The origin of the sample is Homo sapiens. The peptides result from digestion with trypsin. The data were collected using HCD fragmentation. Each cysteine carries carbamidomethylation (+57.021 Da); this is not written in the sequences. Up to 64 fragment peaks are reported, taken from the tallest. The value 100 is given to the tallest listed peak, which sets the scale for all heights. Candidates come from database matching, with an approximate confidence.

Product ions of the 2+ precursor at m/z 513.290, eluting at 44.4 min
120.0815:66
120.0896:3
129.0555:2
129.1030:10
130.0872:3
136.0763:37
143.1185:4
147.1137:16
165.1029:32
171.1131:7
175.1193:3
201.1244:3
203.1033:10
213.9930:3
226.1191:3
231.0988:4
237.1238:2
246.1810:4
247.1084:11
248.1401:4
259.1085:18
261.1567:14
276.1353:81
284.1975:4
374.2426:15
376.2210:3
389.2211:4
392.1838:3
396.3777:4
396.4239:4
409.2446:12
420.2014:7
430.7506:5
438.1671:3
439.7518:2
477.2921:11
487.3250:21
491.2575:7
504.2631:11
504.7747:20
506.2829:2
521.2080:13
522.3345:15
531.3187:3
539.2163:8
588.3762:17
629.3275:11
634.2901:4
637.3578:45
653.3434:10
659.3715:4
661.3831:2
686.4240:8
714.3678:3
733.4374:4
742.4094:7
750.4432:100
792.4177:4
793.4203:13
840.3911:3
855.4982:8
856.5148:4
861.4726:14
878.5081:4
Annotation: 120.08 [imm. F]; 129.10 [y1-H2O]; 130.09 [y1-NH3]; 136.08 [imm. Y]; 147.11 [y1]; 246.18 [y2]; 248.14 [a2]; 259.11 [b2-NH3]; 276.14 [b2]; 389.22 [b3]; 392.18 [internal-N[Deamidated]IY]; 409.24 [y3]; 439.75 [y7++]; 504.77 [parent-NH3++]; 522.33 [y4]; 637.36 [y5]; 750.44 [y6]; 861.47 [y7-NH3]; 878.51 [y7]
Proposed sequence: FQIN[Deamidated]IYVK (0.99)
Theoretical neutral mass: 1024.5593 Da
Explained intensity: 59%
Cleavages seen: 7 of 7
Protein's organism: Homo sapiens